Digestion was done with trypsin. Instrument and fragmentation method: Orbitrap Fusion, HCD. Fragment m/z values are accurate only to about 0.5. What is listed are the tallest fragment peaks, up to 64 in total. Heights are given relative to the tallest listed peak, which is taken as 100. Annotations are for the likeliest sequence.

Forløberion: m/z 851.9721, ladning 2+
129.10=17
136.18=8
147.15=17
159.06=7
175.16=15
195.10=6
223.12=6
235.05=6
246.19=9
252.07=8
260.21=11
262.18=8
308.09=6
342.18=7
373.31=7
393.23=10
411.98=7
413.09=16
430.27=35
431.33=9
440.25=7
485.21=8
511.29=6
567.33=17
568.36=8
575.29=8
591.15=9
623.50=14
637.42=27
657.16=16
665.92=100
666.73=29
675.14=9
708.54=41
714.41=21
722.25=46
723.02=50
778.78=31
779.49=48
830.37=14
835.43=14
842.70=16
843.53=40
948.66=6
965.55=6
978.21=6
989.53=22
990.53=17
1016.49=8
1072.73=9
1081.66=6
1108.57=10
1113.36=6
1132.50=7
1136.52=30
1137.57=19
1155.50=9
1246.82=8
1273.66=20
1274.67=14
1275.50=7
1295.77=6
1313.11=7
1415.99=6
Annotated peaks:
* 129.10 = y(1)-H2O
* 147.15 = y(1)
* 260.21 = y(2)
* 373.31 = y(3)
* 430.27 = y(4)
* 431.33 = y(4) isotope
* 485.21 = b(4)
* 567.33 = y(5)
* 568.36 = y(5) isotope
* 637.42 = b(10)++
* 665.92 = b(11)++
* 714.41 = b(6) or y(6)
* 722.25 = b(12)++
* 778.78 = b(13)++
* 989.53 = y(8) or b(8)
* 1108.57 = a(9)
* 1136.52 = b(9)
* 1137.57 = b(9) isotope
* 1273.66 = b(10)
* 1274.67 = b(10) isotope
Peptide: LTNRQTFQFHGILK
Match confidence: 0.99
Modifications: none | Formula: C78H123N23O20 | Theoretical neutral mass: 1701.9315 Da